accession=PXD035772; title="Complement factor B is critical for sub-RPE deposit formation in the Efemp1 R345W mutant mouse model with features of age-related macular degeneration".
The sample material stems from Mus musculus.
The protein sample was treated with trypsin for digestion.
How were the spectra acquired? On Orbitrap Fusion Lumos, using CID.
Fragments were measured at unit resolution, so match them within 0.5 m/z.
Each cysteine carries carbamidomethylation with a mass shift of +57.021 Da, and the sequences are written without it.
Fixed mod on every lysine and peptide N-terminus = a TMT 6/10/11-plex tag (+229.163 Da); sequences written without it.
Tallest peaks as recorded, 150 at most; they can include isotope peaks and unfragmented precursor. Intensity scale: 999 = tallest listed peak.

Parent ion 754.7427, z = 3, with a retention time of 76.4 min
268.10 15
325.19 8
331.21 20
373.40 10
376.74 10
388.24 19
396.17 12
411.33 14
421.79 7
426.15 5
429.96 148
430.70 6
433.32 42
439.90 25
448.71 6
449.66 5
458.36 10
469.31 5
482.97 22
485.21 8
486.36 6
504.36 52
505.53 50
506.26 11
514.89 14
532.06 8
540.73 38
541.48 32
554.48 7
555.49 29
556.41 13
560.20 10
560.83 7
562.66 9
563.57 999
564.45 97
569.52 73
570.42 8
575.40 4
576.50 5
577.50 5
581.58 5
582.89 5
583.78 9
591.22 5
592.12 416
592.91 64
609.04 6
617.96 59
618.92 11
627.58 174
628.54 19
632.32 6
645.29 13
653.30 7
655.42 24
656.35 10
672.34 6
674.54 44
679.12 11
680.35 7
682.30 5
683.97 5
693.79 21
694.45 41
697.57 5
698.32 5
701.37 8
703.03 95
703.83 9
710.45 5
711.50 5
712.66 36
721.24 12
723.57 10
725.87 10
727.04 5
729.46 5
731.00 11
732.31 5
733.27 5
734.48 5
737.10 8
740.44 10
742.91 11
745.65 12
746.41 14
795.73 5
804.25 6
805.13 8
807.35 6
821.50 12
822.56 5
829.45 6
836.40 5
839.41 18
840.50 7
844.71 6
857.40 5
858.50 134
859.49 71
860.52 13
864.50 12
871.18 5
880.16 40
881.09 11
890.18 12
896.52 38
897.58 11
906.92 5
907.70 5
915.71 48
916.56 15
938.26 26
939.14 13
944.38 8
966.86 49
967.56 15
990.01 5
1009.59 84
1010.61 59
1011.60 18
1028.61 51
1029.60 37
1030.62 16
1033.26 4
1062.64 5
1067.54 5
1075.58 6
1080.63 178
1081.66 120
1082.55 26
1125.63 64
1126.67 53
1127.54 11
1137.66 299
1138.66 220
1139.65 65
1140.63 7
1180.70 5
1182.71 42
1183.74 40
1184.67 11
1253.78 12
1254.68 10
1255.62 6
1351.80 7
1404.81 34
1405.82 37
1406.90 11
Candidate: TGPP[+15.9949]GPSGIAGPP[+15.9949]GP[+15.9949]P[+15.9949]GAAGK
Confidence: moderate
Also possible: TGP[+15.9949]PGPSGIAGPP[+15.9949]GP[+15.9949]P[+15.9949]GAAGK, very low
Positional isomers that this scan does not fully resolve.
Assignments for the leading candidate: 331.21 is b1, 429.96 is y7++, 433.32 is y2, 504.36 is y3, 563.57 is y10++, 569.52 is b11++, 592.12 is y11++, 617.96 is b12++, 627.58 is y12++, 655.42 is b5, 656.35 is b5 13C, 674.54 is b13++, 703.03 is b14++, 712.66 is y14++, 858.50 is y7, 859.49 is y7 13C, 880.16 is b18++, 896.52 is b8, 897.58 is b8 13C, 938.26 is y19++, 1009.59 is b9, 1028.61 is y9, 1029.60 is y9 13C, 1080.63 is b10, 1081.66 is b10 13C, 1125.63 is y10, 1126.67 is y10 13C, 1137.66 is b11, 1138.66 is b11 13C, 1182.71 is y11, 1183.74 is y11 13C, 1404.81 is b14